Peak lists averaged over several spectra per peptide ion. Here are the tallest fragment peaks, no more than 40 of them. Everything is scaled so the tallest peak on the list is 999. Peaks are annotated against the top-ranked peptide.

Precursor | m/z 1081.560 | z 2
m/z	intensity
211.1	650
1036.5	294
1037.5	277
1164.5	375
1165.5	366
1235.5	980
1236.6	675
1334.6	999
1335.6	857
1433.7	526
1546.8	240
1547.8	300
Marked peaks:
1036.5: y8
1164.5: y9
1235.5: y10
1334.6: y11
1433.7: y12
1546.8: y13
1236.6: y10 isotope
1335.6: y11 isotope
Match: EEPLFLVVAQNVQDYLER, high
Modified residues: none | Chemical formula: C98H152N24O31 | Calculated monoisotopic mass: 2161.1055 Da | Stretches of unproven order: E1-F5, N11-R18

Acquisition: Species of origin: Zea mays. Fragmentation: HCD. Low-resolution MS/MS; allow 0.5 m/z on fragment masses.